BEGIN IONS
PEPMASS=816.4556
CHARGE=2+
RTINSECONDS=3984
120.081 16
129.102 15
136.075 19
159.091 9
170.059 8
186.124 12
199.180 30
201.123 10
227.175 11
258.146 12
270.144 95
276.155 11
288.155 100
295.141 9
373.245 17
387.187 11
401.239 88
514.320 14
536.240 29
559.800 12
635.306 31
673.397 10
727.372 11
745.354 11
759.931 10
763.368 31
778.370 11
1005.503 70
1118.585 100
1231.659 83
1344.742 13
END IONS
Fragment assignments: y2 at 276.155, y4 at 536.240, y5 at 635.306, y6 at 763.368, y7 at 1005.503, y8 at 1118.585, y8++ at 559.800, y9 at 1231.659, y10 at 1344.742, b3 at 288.155, b4 at 401.239, b5 at 514.320, y1-H2O at 129.102, y2-H2O at 258.146, y3-H2O at 387.187, y6-H2O at 745.354, b3-H2O at 270.144, a4 at 373.245, internal-LI-CO at 199.180, internal-SL at 201.123, internal-LI at 227.175
Candidates, best first: {"SSLIILK(gg)QVMEEK": 0.99}
PTMs: a diglycine remnant of ubiquitin on K7
Precursor error: +0.2 ppm
Share of listed intensity explained: 87%
Bond coverage: 8 of 12
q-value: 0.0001
Protein match: Proteasome subunit alpha type-5 (Psma5, Q9Z2U1)
Location: 197-209
Species: Mus musculus

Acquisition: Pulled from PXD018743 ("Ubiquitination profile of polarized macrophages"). The biological material was derived from Mus musculus. The sample: material: macrophages; treatment: vehicle (PBS); extract: K-ε-GG ubiquitin remnant peptide enrichment. The protein sample was treated with trypsin for digestion. Spectra from Q Exactive, fragmentation method HCD.